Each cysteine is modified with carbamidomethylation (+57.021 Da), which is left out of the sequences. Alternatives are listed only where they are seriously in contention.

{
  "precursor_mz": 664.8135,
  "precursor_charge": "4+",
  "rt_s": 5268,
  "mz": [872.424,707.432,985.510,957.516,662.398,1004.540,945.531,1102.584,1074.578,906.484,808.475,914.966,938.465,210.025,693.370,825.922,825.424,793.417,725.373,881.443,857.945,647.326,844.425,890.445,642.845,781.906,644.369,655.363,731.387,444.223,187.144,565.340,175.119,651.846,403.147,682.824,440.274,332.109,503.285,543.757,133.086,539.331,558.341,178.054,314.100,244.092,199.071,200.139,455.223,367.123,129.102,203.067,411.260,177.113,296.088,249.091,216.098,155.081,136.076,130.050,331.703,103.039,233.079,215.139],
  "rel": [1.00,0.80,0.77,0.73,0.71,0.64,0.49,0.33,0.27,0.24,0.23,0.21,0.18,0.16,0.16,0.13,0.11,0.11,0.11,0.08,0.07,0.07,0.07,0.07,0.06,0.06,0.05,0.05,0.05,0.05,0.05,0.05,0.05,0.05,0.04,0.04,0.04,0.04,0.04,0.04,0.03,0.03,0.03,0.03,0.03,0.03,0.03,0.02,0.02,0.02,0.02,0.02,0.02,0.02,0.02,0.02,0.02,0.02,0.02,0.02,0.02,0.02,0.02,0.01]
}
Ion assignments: {"y1+": 175.119, "y3+": 440.274, "y4+": 539.331, "y6+": 707.432, "y7+": 808.475, "y8+": 945.531, "y9+": 1074.578, "y11++": 651.846, "y12++": 725.373, "y13++": 781.906, "y14++": 825.424, "b1+": 130.050, "b3+": 332.109, "b4+": 403.147, "y11-H2O++": 642.845, "y12-CH4SO++": 693.370, "y15-NH3++": 881.443, "y16-NH3++": 938.465, "b2-H2O+": 199.071, "b3-H2O+": 314.100, "y14++ isotope": 825.922}
What it could be: {"[+42.0106]-SSDAM[+15.9949]TINESLM[+15.9949]EVEHTPAVHKR": "confident"}
PTMs: acetylation on the N-terminus, oxidation on M5 and oxidation on M12
Molecular formula: C109H178N32O41S2
Monoisotopic mass: 2655.2269 Da
Error: -0.7 ppm
Explained intensity: 33%
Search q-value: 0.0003
Precursor neutral mass: 2655.225 Da
Order taken from the database: S2-D3, M5-E9, E13-V14, P18-A19, H21-K22

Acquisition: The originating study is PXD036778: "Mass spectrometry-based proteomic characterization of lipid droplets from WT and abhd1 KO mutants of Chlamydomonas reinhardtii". The specimen is from Chlamydomonas reinhardtii. Lipid droplets were isolated from nitrogen-starved Chlamydomonas reinhardtii wild type and two abhd1 insertional knockout mutants. Label-free proteomics compares the LD protein composition between the mutants and wild type, with three replicates each. Sample details: material: isolated lipid droplets; treatment: nitrogen starvation; genotype: wild type. The digest was prepared with trypsin. Acquisition instrument: Q Exactive HF.